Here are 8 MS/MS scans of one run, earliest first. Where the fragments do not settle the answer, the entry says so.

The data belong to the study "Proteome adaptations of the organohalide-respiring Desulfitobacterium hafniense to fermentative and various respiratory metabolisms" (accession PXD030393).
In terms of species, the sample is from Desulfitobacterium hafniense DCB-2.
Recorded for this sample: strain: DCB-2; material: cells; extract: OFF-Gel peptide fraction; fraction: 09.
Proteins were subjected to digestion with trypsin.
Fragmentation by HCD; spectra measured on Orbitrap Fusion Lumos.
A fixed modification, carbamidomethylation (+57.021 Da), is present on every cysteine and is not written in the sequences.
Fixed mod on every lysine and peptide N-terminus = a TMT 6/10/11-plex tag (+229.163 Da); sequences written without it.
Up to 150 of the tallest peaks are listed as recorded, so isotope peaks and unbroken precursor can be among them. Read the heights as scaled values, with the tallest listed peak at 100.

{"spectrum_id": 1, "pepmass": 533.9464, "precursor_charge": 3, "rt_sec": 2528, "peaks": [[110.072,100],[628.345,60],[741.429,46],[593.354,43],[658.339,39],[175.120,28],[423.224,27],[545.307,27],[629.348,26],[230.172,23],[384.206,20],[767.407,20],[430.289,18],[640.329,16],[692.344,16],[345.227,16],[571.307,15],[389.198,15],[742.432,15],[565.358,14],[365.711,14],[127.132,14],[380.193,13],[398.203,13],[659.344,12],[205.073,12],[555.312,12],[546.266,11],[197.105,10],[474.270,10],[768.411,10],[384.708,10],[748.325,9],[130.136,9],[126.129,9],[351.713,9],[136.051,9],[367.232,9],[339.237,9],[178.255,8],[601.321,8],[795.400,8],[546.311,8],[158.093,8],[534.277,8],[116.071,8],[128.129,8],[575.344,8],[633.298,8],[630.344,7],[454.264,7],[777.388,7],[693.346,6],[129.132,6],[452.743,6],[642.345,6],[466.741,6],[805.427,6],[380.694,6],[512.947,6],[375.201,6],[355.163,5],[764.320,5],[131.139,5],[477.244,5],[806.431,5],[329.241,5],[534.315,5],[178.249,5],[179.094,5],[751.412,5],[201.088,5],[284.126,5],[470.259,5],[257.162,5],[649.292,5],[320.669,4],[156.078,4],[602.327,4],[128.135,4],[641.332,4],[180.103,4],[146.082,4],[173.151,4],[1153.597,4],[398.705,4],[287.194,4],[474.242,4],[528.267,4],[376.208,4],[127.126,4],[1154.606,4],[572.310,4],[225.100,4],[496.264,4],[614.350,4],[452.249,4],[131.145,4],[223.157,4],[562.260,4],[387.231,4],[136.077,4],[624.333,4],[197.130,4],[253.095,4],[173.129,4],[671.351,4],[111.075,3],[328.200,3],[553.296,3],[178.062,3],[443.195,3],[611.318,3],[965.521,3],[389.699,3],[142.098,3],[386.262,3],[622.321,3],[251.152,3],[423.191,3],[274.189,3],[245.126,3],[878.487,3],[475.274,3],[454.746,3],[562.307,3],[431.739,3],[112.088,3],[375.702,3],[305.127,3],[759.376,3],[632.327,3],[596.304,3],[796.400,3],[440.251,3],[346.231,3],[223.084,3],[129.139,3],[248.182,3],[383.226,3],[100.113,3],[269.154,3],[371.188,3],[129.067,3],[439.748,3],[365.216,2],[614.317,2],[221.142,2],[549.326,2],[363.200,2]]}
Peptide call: H[Oxidation]STSHLM[Oxidation]AEAVR (confidence 0.35)
Ions assigned:
* 175.120 = y1
* 274.189 = y2
* 345.227 = y3
* 474.270 = y4
* 545.307 = y5
* 692.344 = y6
* 805.427 = y7
* 383.226 = b1
* 470.259 = b2
* 571.307 = b3
* 658.339 = b4
* 795.400 = b5
* 398.203 = b5++
* 454.746 = b6++
* 528.267 = b7++
* 158.093 = y1-NH3
* 257.162 = y2-NH3
* 328.200 = y3-NH3
* 628.345 = y6-CH4SO
* 741.429 = y7-CH4SO
* 878.487 = y8-CH4SO
* 965.521 = y9-CH4SO
* 1153.597 = y11-CH4SO
* 452.249 = b2-H2O
* 553.296 = b3-H2O
* 640.329 = b4-H2O
* 320.669 = b4-H2O++
* 777.388 = b5-H2O
* 389.198 = b5-H2O++
* 630.344 = a4
* 767.407 = a5
* 110.072 = Imm-H
* 112.088 = Imm-R-NH3
* 230.172 = intact tag
* 126.129 = tag reporter
* 127.126 = tag reporter
* 127.132 = tag reporter
* 128.129 = tag reporter
* 128.135 = tag reporter
* 129.132 = tag reporter
* 129.139 = tag reporter
* 130.136 = tag reporter
* 131.139 = tag reporter
* 131.145 = tag reporter
* 111.075 = Imm-H iso1
* 346.231 = y3 iso1
* 389.699 = b5-H2O++ iso1
* 398.705 = b5++ iso1
* 475.274 = y4 iso1
* 546.311 = y5 iso1
* 572.310 = b3 iso1
* 629.348 = y6-CH4SO iso1
* 641.332 = b4-H2O iso1
* 659.344 = b4 iso1
* 693.346 = y6 iso1
* 742.432 = y7-CH4SO iso1
* 768.411 = a5 iso1
* 796.400 = b5 iso1
* 806.431 = y7 iso1
* 1154.606 = y11-CH4SO iso1

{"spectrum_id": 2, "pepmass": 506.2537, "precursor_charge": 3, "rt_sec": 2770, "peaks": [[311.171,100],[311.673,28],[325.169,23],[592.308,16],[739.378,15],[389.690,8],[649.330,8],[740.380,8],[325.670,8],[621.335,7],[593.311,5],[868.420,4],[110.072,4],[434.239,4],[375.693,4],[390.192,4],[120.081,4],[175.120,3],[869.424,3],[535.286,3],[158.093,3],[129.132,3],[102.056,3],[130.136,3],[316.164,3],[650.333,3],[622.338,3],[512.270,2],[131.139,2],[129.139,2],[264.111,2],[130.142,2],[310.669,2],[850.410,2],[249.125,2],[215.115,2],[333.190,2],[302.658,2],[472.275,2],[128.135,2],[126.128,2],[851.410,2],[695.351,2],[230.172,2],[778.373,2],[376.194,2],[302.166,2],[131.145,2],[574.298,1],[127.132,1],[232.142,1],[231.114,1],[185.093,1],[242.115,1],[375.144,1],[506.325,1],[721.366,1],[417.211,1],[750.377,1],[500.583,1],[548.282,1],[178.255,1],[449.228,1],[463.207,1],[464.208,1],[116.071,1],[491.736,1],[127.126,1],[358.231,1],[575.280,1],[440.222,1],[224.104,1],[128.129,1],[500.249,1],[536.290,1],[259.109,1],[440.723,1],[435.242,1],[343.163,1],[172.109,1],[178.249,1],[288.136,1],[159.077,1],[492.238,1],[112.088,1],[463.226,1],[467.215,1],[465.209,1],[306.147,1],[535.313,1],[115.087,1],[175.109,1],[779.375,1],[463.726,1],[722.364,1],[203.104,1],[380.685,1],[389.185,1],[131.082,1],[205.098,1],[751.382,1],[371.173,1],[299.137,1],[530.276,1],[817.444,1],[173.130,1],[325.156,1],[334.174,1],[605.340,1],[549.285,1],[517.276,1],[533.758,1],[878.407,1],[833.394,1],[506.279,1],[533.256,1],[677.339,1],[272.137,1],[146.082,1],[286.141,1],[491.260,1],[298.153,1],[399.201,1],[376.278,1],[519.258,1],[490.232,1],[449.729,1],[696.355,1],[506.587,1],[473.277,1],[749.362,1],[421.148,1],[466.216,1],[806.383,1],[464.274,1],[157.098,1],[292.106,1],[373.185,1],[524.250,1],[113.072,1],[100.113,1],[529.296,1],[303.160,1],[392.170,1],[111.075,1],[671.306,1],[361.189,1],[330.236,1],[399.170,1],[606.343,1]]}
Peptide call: QN[Ammonia-loss]GHEFGTTTGR (confidence 0.45) or Q[Ammonia-loss]NGHEFGTTTGR (confidence 0.10)
Ions assigned for the first candidate:
* 175.120 = y1
* 232.142 = y2
* 333.190 = y3
* 434.239 = y4
* 535.286 = y5
* 592.308 = y6
* 739.378 = y7
* 868.420 = y8
* 358.231 = b1
* 512.270 = b3
* 649.330 = b4
* 325.169 = b4++
* 778.373 = b5
* 389.690 = b5++
* 463.226 = b6++
* 491.736 = b7++
* 158.093 = y1-NH3
* 215.115 = y2-NH3
* 316.164 = y3-NH3
* 417.211 = y4-NH3
* 517.276 = y5-H2O
* 574.298 = y6-H2O
* 575.280 = y6-NH3
* 721.366 = y7-H2O
* 361.189 = y7-H2O++
* 850.410 = y8-H2O
* 380.685 = b5-H2O++
* 533.256 = b8-H2O++
* 330.236 = a1
* 621.335 = a4
* 750.377 = a5
* 500.249 = parent-H2O+++
* 131.082 = int(GT-CO)
* 159.077 = int(GT)
* 175.109 = int(TT-CO)
* 185.093 = int(TT-H2O)
* 203.104 = int(TT)
* 205.098 = int(FG)
* 288.136 = int(FGT-H2O)
* 292.106 = int(N[Ammonia-loss]GH)
* 306.147 = int(FGT)
* 421.148 = int(N[Ammonia-loss]GHE)
* 102.056 = Imm-E
* 110.072 = Imm-H
* 112.088 = Imm-R-NH3
* 120.081 = Imm-F
* 230.172 = intact tag
* 126.128 = tag reporter
* 127.126 = tag reporter
* 127.132 = tag reporter
* 128.129 = tag reporter
* 128.135 = tag reporter
* 129.132 = tag reporter
* 129.139 = tag reporter
* 130.136 = tag reporter
* 130.142 = tag reporter
* 131.139 = tag reporter
* 131.145 = tag reporter
* 111.075 = Imm-H iso1
* 325.670 = b4++ iso1
* 390.192 = b5++ iso1
* 435.242 = y4 iso1
* 463.726 = b6++ iso1
* 492.238 = b7++ iso1
* 500.583 = parent-H2O+++ iso1
* 533.758 = b8-H2O++ iso1
* 536.290 = y5 iso1
* 593.311 = y6 iso1
* 622.338 = a4 iso1
* 650.333 = b4 iso1
* 722.364 = y7-H2O iso1
* 740.380 = y7 iso1
* 751.382 = a5 iso1
* 779.375 = b5 iso1
* 851.410 = y8-H2O iso1
* 869.424 = y8 iso1

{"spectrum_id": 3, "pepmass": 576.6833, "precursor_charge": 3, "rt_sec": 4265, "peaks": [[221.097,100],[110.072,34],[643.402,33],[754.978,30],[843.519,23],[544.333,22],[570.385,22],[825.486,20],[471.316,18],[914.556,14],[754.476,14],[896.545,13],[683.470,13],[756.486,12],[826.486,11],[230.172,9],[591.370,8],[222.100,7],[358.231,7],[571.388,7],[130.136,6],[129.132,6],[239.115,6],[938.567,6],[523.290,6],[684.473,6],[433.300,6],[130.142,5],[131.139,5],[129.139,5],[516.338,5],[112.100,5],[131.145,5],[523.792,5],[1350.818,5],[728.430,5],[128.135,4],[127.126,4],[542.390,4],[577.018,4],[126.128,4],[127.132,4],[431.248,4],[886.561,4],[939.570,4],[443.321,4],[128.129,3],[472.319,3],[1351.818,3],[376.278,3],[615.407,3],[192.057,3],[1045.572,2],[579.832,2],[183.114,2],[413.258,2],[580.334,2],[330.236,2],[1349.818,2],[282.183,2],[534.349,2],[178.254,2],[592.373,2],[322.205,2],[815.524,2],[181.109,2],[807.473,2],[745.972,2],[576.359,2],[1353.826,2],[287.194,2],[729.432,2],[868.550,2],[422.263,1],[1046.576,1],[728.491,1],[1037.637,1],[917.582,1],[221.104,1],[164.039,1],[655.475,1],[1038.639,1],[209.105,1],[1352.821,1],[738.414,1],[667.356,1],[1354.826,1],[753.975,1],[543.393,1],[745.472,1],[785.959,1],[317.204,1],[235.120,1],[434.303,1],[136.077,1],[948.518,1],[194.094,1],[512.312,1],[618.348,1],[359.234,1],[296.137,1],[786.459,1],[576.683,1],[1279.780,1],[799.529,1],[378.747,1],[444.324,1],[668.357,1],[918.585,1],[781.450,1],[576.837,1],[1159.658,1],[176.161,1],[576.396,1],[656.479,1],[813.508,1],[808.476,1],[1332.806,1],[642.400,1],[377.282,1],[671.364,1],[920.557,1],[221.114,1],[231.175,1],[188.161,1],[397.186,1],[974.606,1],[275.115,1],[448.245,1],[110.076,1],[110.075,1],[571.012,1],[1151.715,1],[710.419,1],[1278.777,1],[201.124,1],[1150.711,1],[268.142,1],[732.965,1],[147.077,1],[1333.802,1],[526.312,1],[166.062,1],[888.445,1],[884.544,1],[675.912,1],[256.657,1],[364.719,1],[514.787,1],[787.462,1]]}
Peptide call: GTMGIVLPHGVLFR at M+2 (confidence 0.85)
Ions assigned:
* 534.349 = y4
* 591.370 = y5
* 728.430 = y6
* 364.719 = y6++
* 825.486 = y7
* 938.567 = y8
* 1037.637 = y9
* 1150.711 = y10
* 287.194 = b1
* 516.338 = y4-H2O
* 110.072 = Imm-H
* 230.172 = intact tag
* 126.128 = tag reporter
* 127.126 = tag reporter
* 127.132 = tag reporter
* 128.129 = tag reporter
* 128.135 = tag reporter
* 129.132 = tag reporter
* 129.139 = tag reporter
* 130.136 = tag reporter
* 130.142 = tag reporter
* 131.139 = tag reporter
* 131.145 = tag reporter
* 231.175 = intact tag iso1
* 592.373 = y5 iso1
* 729.432 = y6 iso1
* 826.486 = y7 iso1
* 939.570 = y8 iso1
* 1038.639 = y9 iso1
* 1151.715 = y10 iso1

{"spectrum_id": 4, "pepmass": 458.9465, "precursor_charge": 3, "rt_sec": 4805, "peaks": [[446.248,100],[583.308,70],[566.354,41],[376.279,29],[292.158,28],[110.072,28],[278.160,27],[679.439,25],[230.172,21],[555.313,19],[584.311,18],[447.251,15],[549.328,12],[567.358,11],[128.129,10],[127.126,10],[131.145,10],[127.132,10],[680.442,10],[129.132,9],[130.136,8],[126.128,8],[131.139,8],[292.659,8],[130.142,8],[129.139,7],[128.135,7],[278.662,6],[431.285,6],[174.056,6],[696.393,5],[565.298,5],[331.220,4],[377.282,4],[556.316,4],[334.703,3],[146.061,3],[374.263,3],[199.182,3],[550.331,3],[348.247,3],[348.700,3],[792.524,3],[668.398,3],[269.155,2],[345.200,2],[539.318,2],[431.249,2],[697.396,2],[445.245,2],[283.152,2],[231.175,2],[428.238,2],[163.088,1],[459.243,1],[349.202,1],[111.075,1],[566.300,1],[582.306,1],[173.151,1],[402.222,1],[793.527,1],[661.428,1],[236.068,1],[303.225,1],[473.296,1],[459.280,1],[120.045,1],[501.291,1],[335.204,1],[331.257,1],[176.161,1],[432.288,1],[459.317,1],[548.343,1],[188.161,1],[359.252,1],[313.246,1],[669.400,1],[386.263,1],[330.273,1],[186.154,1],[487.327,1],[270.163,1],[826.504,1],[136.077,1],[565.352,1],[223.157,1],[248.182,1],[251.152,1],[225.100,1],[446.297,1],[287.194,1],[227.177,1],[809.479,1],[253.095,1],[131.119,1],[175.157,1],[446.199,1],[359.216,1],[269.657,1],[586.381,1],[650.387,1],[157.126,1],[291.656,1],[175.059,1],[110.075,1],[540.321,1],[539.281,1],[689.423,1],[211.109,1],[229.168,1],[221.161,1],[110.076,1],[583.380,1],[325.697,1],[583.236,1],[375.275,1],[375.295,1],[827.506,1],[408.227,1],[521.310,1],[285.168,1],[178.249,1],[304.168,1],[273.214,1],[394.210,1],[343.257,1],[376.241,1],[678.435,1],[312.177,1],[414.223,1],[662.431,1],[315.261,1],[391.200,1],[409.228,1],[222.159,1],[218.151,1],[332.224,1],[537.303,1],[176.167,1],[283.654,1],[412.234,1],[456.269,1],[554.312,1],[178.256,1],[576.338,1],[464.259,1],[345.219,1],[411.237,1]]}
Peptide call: TDHLLW[Trp->Kynurenin]K (confidence 0.90)
Ions assigned:
* 376.279 = y1
* 566.354 = y2
* 679.439 = y3
* 792.524 = y4
* 331.220 = b1
* 446.248 = b2
* 583.308 = b3
* 292.158 = b3++
* 696.393 = b4
* 348.700 = b4++
* 809.479 = b5
* 359.252 = y1-NH3
* 548.343 = y2-H2O
* 549.328 = y2-NH3
* 661.428 = y3-H2O
* 428.238 = b2-H2O
* 565.298 = b3-H2O
* 283.152 = b3-H2O++
* 303.225 = a1
* 555.313 = a3
* 668.398 = a4
* 199.182 = int(LL-CO)
* 223.157 = int(HL-CO)
* 225.100 = int(DH-CO)
* 227.177 = int(LL)
* 251.152 = int(HL)
* 253.095 = int(DH)
* 304.168 = int(LW[Trp->Kynurenin])
* 554.312 = int(HLLW[Trp->Kynurenin])
* 110.072 = Imm-H
* 230.172 = intact tag
* 126.128 = tag reporter
* 127.126 = tag reporter
* 127.132 = tag reporter
* 128.129 = tag reporter
* 128.135 = tag reporter
* 129.132 = tag reporter
* 129.139 = tag reporter
* 130.136 = tag reporter
* 130.142 = tag reporter
* 131.139 = tag reporter
* 131.145 = tag reporter
* 111.075 = Imm-H iso1
* 231.175 = intact tag iso1
* 283.654 = b3-H2O++ iso1
* 292.659 = b3++ iso1
* 332.224 = b1 iso1
* 349.202 = b4++ iso1
* 377.282 = y1 iso1
* 447.251 = b2 iso1
* 550.331 = y2-NH3 iso1
* 556.316 = a3 iso1
* 566.300 = b3-H2O iso1
* 567.358 = y2 iso1
* 584.311 = b3 iso1
* 662.431 = y3-H2O iso1
* 669.400 = a4 iso1
* 680.442 = y3 iso1
* 697.396 = b4 iso1
* 793.527 = y4 iso1

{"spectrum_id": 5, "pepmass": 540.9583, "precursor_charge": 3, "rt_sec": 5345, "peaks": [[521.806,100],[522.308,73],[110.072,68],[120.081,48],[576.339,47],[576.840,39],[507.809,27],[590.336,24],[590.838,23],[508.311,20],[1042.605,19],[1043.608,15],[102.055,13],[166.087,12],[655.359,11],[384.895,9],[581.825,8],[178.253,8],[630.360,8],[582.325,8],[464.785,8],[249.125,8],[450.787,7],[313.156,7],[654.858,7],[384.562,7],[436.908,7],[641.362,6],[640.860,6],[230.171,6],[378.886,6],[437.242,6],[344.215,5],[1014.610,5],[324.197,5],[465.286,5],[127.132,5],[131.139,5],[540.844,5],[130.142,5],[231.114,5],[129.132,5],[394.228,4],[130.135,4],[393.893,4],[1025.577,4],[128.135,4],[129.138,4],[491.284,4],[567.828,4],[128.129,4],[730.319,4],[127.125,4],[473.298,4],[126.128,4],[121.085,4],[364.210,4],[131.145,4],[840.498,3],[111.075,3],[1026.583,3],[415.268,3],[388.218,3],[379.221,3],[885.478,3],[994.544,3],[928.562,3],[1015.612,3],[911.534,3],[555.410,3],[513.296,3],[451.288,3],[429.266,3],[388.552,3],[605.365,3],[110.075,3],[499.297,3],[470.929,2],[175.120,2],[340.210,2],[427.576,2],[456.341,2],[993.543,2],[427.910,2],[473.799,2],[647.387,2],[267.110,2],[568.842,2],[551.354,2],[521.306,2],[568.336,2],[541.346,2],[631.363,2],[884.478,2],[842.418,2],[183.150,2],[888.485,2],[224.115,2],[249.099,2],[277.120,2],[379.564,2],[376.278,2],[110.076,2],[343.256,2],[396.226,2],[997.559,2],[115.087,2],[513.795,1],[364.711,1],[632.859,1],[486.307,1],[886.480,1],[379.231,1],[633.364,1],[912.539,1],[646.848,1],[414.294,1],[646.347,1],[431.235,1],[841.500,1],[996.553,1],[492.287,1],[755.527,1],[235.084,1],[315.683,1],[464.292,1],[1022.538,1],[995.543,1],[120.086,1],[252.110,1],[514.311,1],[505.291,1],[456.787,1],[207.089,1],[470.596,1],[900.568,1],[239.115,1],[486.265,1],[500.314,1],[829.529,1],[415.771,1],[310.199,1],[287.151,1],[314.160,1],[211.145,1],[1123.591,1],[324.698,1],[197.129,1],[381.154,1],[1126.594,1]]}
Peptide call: NFRPLANHEFF (confidence 0.99)
Ions assigned:
* 166.087 = y1
* 313.156 = y2
* 344.215 = b1
* 491.284 = b2
* 647.387 = b3
* 324.197 = b3++
* 429.266 = b5++
* 928.562 = b6
* 464.785 = b6++
* 1042.605 = b7
* 521.806 = b7++
* 590.336 = b8++
* 654.858 = b9++
* 630.360 = b3-NH3
* 315.683 = b3-NH3++
* 364.210 = b4-NH3++
* 840.498 = b5-NH3
* 911.534 = b6-NH3
* 1025.577 = b7-NH3
* 513.296 = b7-NH3++
* 581.825 = b8-NH3++
* 646.347 = b9-NH3++
* 900.568 = a6
* 1014.610 = a7
* 183.150 = int(PL-CO)
* 211.145 = int(PL)
* 224.115 = int(NH-CO)
* 239.115 = int(HE-CO)
* 249.099 = int(HE-H2O)
* 249.125 = int(EF-CO)
* 252.110 = int(NH)
* 267.110 = int(HE)
* 277.120 = int(EF)
* 381.154 = int(NHE)
* 396.226 = int(PLAN)
* 102.055 = Imm-E
* 110.072 = Imm-H
* 120.081 = Imm-F
* 230.171 = intact tag
* 126.128 = tag reporter
* 127.125 = tag reporter
* 127.132 = tag reporter
* 128.129 = tag reporter
* 128.135 = tag reporter
* 129.132 = tag reporter
* 129.138 = tag reporter
* 130.135 = tag reporter
* 130.142 = tag reporter
* 131.139 = tag reporter
* 131.145 = tag reporter
* 111.075 = Imm-H iso1
* 121.085 = Imm-F iso1
* 314.160 = y2 iso1
* 324.698 = b3++ iso1
* 364.711 = b4-NH3++ iso1
* 465.286 = b6++ iso1
* 492.287 = b2 iso1
* 513.795 = b7-NH3++ iso1
* 522.308 = b7++ iso1
* 582.325 = b8-NH3++ iso1
* 590.838 = b8++ iso1
* 631.363 = b3-NH3 iso1
* 646.848 = b9-NH3++ iso1
* 655.359 = b9++ iso1
* 841.500 = b5-NH3 iso1
* 912.539 = b6-NH3 iso1
* 1015.612 = a7 iso1
* 1026.583 = b7-NH3 iso1
* 1043.608 = b7 iso1

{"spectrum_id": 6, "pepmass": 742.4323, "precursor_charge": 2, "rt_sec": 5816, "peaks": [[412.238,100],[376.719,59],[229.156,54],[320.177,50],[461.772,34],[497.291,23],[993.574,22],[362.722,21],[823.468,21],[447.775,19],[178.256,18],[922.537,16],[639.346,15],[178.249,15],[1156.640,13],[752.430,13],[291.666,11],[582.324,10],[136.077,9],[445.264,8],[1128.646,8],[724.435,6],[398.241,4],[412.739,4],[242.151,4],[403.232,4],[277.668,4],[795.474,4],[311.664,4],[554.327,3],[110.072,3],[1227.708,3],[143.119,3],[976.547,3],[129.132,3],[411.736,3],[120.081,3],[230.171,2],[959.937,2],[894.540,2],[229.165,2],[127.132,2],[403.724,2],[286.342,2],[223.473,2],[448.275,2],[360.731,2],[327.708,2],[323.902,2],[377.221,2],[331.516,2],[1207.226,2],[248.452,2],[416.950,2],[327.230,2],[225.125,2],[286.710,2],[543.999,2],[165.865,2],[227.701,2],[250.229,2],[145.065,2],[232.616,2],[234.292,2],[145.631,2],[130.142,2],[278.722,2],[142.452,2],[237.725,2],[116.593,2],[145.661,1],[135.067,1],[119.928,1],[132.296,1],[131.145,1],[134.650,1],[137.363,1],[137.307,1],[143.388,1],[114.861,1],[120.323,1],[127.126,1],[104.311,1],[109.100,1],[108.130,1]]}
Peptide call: TNHGLAVAYVPL (confidence 0.99)
Ions assigned:
* 229.156 = y2
* 445.264 = b2
* 582.324 = b3
* 639.346 = b4
* 752.430 = b5
* 823.468 = b6
* 412.238 = b6++
* 922.537 = b7
* 461.772 = b7++
* 993.574 = b8
* 497.291 = b8++
* 1156.640 = b9
* 403.232 = b6-H2O++
* 403.724 = b6-NH3++
* 976.547 = b8-NH3
* 554.327 = a3
* 724.435 = a5
* 795.474 = a6
* 894.540 = a7
* 1128.646 = a9
* 242.151 = int(GLA)
* 110.072 = Imm-H
* 136.077 = Imm-Y
* 230.171 = intact tag
* 127.126 = tag reporter
* 127.132 = tag reporter
* 129.132 = tag reporter
* 130.142 = tag reporter
* 131.145 = tag reporter
* 412.739 = b6++ iso1

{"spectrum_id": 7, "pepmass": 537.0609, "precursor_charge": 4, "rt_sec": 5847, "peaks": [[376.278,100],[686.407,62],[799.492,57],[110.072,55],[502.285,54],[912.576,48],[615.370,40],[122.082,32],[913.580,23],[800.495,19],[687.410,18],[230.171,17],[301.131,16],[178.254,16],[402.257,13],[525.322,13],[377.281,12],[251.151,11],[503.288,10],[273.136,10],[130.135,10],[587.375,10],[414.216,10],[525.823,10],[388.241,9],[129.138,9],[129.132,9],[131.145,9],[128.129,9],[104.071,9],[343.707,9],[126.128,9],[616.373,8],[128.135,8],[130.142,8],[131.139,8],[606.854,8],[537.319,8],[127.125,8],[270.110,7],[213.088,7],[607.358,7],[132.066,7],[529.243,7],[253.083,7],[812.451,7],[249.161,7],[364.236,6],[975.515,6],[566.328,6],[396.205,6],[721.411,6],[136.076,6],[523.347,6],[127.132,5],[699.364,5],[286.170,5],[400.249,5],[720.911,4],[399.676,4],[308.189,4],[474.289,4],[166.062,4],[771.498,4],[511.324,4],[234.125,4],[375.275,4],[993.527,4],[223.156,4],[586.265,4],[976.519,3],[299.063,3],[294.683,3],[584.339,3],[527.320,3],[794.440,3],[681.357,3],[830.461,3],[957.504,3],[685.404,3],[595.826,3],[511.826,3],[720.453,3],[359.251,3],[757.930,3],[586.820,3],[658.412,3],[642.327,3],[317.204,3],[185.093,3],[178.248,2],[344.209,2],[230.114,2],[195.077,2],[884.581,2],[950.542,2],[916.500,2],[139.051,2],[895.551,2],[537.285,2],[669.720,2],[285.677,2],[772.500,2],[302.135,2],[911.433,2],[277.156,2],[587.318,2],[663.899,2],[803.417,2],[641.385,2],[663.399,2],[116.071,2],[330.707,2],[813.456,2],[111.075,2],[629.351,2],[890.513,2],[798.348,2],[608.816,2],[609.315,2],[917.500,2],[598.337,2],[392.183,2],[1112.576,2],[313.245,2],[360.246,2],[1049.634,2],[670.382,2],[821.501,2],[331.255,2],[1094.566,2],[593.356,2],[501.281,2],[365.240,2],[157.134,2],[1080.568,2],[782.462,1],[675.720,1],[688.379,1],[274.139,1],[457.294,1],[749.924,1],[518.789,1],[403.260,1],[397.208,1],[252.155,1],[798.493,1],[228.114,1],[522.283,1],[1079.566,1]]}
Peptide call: unassigned

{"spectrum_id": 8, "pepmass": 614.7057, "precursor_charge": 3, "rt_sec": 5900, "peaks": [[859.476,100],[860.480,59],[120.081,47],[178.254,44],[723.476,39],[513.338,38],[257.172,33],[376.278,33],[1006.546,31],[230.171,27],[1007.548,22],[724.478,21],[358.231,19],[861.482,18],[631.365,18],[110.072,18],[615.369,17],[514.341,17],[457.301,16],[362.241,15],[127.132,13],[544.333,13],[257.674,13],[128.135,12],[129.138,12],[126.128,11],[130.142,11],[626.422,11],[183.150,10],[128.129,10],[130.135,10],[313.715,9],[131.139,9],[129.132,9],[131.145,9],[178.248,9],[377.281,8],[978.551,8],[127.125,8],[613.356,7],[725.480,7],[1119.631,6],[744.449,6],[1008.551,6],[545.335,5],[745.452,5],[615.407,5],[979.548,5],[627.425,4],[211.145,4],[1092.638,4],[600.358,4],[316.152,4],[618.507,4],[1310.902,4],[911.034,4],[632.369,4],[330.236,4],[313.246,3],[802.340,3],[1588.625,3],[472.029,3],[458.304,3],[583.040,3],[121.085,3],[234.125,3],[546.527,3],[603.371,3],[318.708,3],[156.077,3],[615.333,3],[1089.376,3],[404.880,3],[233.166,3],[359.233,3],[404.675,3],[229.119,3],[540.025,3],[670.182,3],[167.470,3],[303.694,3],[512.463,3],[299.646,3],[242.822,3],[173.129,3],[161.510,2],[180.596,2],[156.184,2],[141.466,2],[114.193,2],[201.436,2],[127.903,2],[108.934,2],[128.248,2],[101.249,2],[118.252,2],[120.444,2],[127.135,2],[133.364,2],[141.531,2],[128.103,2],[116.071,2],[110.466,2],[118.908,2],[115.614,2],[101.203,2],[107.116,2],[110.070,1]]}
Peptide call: QVSSLDFIPLHK (confidence 0.99)
Ions assigned:
* 376.278 = y1
* 513.338 = y2
* 257.172 = y2++
* 626.422 = y3
* 313.715 = y3++
* 723.476 = y4
* 362.241 = y4++
* 358.231 = b1
* 457.301 = b2
* 544.333 = b3
* 631.365 = b4
* 744.449 = b5
* 859.476 = b6
* 1006.546 = b7
* 1119.631 = b8
* 330.236 = a1
* 603.371 = a4
* 978.551 = a7
* 183.150 = int(IP-CO)
* 211.145 = int(IP)
* 229.119 = int(LD)
* 316.152 = int(SLD)
* 110.072 = Imm-H
* 120.081 = Imm-F
* 230.171 = intact tag
* 126.128 = tag reporter
* 127.125 = tag reporter
* 127.132 = tag reporter
* 127.135 = tag reporter
* 128.129 = tag reporter
* 128.135 = tag reporter
* 129.132 = tag reporter
* 129.138 = tag reporter
* 130.135 = tag reporter
* 130.142 = tag reporter
* 131.139 = tag reporter
* 131.145 = tag reporter
* 121.085 = Imm-F iso1
* 257.674 = y2++ iso1
* 359.233 = b1 iso1
* 377.281 = y1 iso1
* 458.304 = b2 iso1
* 514.341 = y2 iso1
* 545.335 = b3 iso1
* 627.425 = y3 iso1
* 632.369 = b4 iso1
* 724.478 = y4 iso1
* 725.480 = y4 iso2
* 745.452 = b5 iso1
* 860.480 = b6 iso1
* 861.482 = b6 iso2
* 979.548 = a7 iso1
* 1007.548 = b7 iso1
* 1008.551 = b7 iso2